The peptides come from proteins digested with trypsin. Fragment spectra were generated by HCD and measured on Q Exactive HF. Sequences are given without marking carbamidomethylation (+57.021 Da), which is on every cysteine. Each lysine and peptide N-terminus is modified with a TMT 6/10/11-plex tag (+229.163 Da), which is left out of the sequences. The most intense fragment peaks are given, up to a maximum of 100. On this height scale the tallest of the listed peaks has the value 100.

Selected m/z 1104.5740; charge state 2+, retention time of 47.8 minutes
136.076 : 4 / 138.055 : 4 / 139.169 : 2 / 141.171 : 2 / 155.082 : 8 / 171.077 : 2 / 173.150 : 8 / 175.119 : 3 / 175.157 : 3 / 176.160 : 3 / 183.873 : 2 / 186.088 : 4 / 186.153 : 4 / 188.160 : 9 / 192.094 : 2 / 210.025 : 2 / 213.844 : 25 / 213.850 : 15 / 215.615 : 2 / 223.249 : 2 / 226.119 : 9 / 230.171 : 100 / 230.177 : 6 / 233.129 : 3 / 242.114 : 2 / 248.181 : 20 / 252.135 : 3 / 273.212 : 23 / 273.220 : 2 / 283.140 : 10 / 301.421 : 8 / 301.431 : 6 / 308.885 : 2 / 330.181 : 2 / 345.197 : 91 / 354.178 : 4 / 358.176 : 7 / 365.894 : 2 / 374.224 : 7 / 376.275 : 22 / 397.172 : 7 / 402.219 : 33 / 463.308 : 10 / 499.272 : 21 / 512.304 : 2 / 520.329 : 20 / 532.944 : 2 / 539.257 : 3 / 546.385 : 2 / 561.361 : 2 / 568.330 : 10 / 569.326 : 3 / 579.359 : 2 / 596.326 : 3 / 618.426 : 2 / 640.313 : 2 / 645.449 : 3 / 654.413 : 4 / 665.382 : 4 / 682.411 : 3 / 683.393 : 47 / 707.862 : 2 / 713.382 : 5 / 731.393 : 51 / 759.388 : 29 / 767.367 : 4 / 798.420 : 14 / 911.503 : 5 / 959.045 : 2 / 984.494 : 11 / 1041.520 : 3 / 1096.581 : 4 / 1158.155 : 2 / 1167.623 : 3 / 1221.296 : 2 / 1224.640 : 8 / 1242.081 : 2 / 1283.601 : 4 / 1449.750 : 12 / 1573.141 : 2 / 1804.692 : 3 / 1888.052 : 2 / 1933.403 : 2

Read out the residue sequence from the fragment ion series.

Precursor: m/z 1104.5740; charge: 2+; neutral mass: 2207.133 Da.

The y ions, taken from the C-terminus, build up from water plus a proton (19.018):
y1 376.275: +357.257 = K(+229.16)
y2 463.308: +87.033 = S
y3 520.329: +57.021 = G
y4 683.393: +163.064 = Y
y5 798.420: +115.027 = D
y6 911.503: +113.083 = L/I
y8 1096.581: +185.078 = a gap that could be A + N, or G + Q
y9 1167.623: +71.042 = A
y10 1224.640: +57.017 = G
y12 1449.750: +225.110 = a gap that could be P + Q
Mass difference, last y ion to MH+: 758.39 = a gap that this step does not resolve

b-ion series, N-terminus onward, starting at 1.007 (a proton):
b1 345.197: +344.190 = a gap consistent with D, after taking off the terminal +229.16
b2 402.219: +57.022 = G
b3 499.272: +97.053 = P
b4 596.326: +97.054 = P
b5 759.388: +163.062 = Y
b7 984.494: +225.106 = a gap that could be P + Q
b8 1041.520: +57.026 = G

Reading, N- to C-terminus: [gap 344.190]GPPY[gap 225.106]GA[gap 185.078]LDYGSK (unresolved stretches are given as masses). L = Leu or Ile.

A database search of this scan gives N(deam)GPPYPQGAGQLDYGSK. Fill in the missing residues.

344.190: (tmt)-N(deam), 344.190 by calculation
225.106: PQ, 225.111 by calculation
185.078: GQ, 185.080 by calculation
Whole peptide: calculated 2207.126 Da, measured 2207.133.

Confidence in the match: secure, 99%
Peak annotations: 376.275 (y1 +K) | 463.308 (y2 +S) | 520.329 (y3 +G) | 683.393 (y4 +Y) | 798.420 (y5 +D) | 911.503 (y6 +L) | 1096.581 (y8 +GQ) | 1167.623 (y9 +A) | 1224.640 (y10 +G) | 1449.750 (y12 +PQ) | 345.197 (b1 +N(deam)) | 402.219 (b2 +G) | 499.272 (b3 +P) | 596.326 (b4 +P) | 759.388 (b5 +Y) | 984.494 (b7 +PQ) | 1041.520 (b8 +G) | 665.382 (y4-18) | 374.224 (a2) | 568.330 (a4) | 731.393 (a5) | 155.082 (GP internal) | 186.088 (QG internal) | 226.119 (PQ internal) | 252.135 (GPP internal) | 283.140 (PQG internal) | 354.178 (PQGA internal) | 358.176 (PPY internal) | 539.257 (PQGAGQ internal) | 640.313 (PPYPQG internal) | 136.076 (imm(Y)) | 230.171 (intact tag)